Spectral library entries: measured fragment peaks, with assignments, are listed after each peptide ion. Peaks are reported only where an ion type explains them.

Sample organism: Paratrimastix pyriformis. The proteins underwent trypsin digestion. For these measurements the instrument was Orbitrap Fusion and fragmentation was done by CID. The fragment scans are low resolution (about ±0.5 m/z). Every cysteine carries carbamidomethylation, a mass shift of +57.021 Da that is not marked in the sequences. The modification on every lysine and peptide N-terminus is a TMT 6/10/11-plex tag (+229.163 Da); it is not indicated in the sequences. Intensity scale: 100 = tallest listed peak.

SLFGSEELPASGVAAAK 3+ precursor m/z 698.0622
295.1 4 y(4)²⁺
376.3 65 y(1)
377.2 15 y(1)+i
412.3 2 b(2)-H2O
429.3 5 y(2)-H2O
447.3 61 y(2)
448.3 18 y(2)+i
500.9 15 y(9)²⁺
518.3 44 y(3)
519.3 12 y(3)+i
546.8 10 b(8)²⁺
571.4 3 y(4)-H2O
589.4 29 y(4)
590.4 11 y(4)+i
631.0 12 b(10)²⁺
671.4 2 y(5)-NH3
674.4 7 b(11)²⁺
686.5 9 y(12)²⁺
745.4 8 y(6)
746.4 3 y(6)+i
752.7 66 b(13)²⁺
788.2 79 b(14)²⁺
823.7 93 b(15)²⁺
850.5 3 b(6)
851.5 2 b(6)+i
859.4 100 b(16)²⁺
979.5 8 b(7)
980.5 6 b(7)+i
1000.6 5 y(9)
1001.7 4 y(9)+i
1092.6 47 b(8)
1093.7 37 b(8)+i
Confidence in the match: almost certain, 99%

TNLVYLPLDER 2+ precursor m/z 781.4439
286.3 5 y(2)-H2O
303.3 4 a(1)
304.3 68 y(2)
331.4 5 b(1)
445.2 11 b(2)
446.2 2 b(2)+i
530.5 10 a(3)
558.3 18 b(3)
629.3 20 y(5)
657.4 38 b(4)
658.3 2 b(4)+i
742.4 8 y(6)
772.7 36 precursor-H2O²⁺
803.5 2 b(5)-NH3
820.5 37 b(5)
905.5 31 y(7)
916.5 3 b(6)-NH3
933.6 64 b(6)
1004.5 16 y(8)
1005.3 3 y(8)+i
1117.8 8 y(9)
1143.7 5 b(8)
1231.7 13 y(10)
1241.7 3 b(9)-NH3
1258.9 100 b(9)
1387.8 11 b(10)
Confidence in the match: almost certain, 99%

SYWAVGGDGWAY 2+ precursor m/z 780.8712
253.2 12 y(2)
480.2 9 b(2)
496.2 4 y(4)
638.4 5 a(3)
666.3 22 b(3)
725.3 75 y(7)
737.3 30 b(4)
771.8 25 precursor-H2O²⁺
824.4 13 y(8)
836.4 100 b(5)
893.5 7 b(6)
895.3 14 y(9)
950.4 6 b(7)
1065.4 17 b(8)
1066.4 3 b(8)+i
1081.5 6 y(10)
1122.7 38 b(9)
1308.7 28 b(10)
Confidence in the match: almost certain, 99%

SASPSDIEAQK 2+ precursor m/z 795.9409
289.2 4 a(1)
317.3 15 b(1)
360.2 6 a(2)
370.3 3 b(2)-H2O
376.3 19 y(1)
388.2 21 b(2)
447.2 10 a(3)
457.3 4 b(3)-H2O
475.1 40 b(3)
476.1 3 b(3)+i
487.2 3 y(2)-NH3
504.3 14 y(2)
575.2 42 y(3)
576.2 3 y(3)+i
686.3 2 y(4)-H2O
704.4 20 y(4)
774.3 100 b(6)
775.4 10 b(6)+i
787.0 65 precursor-H2O²⁺
817.5 85 y(5)
887.4 11 b(7)
888.5 2 b(7)+i
932.5 6 y(6)
1016.5 34 b(8)
1019.4 5 y(7)
1087.6 15 b(9)
1116.6 67 y(8)
1117.6 9 y(8)+i
1185.6 3 y(9)-H2O
1203.7 28 y(9)
1215.6 17 b(10)
1274.7 14 y(10)
Confidence in the match: almost certain, 99%